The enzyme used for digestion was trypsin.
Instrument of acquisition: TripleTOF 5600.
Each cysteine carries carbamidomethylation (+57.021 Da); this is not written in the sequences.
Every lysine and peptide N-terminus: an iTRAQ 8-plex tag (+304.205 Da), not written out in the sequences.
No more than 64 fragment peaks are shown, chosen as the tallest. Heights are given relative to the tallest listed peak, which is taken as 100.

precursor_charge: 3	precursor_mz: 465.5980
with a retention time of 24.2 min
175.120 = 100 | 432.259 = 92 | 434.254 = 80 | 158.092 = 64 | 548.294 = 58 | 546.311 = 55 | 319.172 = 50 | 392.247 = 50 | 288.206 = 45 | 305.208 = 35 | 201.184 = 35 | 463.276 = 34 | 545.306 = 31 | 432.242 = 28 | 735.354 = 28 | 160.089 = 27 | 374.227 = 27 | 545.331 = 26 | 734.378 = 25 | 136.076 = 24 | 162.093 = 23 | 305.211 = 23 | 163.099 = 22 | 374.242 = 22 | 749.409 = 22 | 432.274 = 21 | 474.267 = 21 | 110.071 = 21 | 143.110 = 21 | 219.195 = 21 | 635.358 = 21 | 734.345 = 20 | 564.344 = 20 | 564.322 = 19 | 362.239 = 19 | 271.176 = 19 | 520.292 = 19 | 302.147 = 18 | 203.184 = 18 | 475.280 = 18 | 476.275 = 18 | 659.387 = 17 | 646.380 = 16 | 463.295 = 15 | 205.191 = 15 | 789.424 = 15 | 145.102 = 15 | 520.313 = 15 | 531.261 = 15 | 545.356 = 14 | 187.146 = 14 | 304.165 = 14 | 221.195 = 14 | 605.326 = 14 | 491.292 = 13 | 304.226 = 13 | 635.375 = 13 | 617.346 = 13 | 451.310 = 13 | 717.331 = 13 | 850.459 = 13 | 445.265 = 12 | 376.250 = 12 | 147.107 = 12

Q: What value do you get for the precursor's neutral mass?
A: Evaluating 3 × (m/z − 1.00728) gives 1393.772 Da.

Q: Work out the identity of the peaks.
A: 175.12 y1 | 319.17 y3 | 160.09 y3 2+ | 432.26 y4 | 545.33 y5 | 646.38 y6 | 392.25 b1 | 463.28 b2 | 564.32 b3 | 635.38 b4 | 749.41 b5 | 850.46 b6 | 158.09 y1-NH3 | 302.15 y3-NH3 | 445.27 b2-H2O | 546.31 b3-H2O | 617.35 b4-H2O | 305.21 cleaved tag

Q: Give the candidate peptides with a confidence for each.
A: SATANTILGSR
Confidence: high, 99%

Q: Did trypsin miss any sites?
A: Missed sites: 0.

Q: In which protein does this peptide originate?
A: AIG1-type G domain-containing protein (LOC123384086, A0ABI8AAZ2), residues 34 to 44; number of other genes with the same peptide: 1.

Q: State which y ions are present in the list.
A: y1, y3, y4, y5 and y6.

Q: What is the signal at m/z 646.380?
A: The peak at m/z 646.380 is assigned to y6, which represents the last 6 residues (TILGSR), charge 1+.